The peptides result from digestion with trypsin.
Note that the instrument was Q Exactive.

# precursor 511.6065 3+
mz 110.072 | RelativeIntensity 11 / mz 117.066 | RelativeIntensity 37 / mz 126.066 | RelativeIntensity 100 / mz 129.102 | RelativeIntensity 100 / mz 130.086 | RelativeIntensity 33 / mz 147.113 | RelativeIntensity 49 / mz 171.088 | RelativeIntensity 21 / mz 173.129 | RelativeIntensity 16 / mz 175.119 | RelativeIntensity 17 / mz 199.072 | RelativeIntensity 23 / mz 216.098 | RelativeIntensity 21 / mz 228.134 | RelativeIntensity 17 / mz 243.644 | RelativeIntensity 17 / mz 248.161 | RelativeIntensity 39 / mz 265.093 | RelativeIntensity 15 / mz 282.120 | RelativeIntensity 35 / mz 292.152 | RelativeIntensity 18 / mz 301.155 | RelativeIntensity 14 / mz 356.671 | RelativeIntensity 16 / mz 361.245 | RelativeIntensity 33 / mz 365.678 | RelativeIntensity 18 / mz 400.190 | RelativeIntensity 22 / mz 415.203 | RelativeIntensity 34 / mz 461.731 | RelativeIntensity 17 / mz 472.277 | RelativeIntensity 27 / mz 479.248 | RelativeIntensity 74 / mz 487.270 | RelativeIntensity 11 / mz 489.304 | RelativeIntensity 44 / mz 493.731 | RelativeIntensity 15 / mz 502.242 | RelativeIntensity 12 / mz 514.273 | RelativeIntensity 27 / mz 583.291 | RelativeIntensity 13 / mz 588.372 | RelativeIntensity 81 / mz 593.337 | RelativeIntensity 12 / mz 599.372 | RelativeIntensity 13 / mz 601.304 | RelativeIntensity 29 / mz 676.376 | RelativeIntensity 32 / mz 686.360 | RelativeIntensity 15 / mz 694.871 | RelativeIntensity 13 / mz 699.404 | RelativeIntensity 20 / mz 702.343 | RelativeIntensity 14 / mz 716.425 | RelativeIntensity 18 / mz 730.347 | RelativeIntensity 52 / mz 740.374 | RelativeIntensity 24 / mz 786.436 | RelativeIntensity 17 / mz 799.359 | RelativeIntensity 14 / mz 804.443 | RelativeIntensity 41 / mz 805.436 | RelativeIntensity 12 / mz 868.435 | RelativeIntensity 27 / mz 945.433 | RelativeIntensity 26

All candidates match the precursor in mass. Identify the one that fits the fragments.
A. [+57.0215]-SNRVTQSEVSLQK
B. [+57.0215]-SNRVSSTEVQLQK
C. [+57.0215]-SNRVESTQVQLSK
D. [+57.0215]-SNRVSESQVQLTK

D - [+57.0215]-SNRVSESQVQLTK. Counting the matched b and y ions gives 4 for A, 6 for B, 6 for C and 14 for D.

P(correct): 0.85
Explained peaks: 147.113 y1, 248.161 y2, 361.245 y3, 489.304 y4, 588.372 y5, 716.425 y6, 694.871 y12 2+, 415.203 b3, 514.273 b4, 601.304 b5, 301.155 b5 2+, 730.347 b6, 365.678 b6 2+, 945.433 b8, 129.102 y1-H2O, 130.086 y1-NH3, 472.277 y4-NH3, 699.404 y6-NH3, 786.436 y7-NH3, 686.360 y12-NH3 2+, 583.291 b5-H2O, 292.152 b5-H2O 2+, 356.671 b6-H2O 2+, 799.359 b7-H2O, 400.190 b7-H2O 2+, 117.066 a1, 216.098 internal SQ, 228.134 internal QV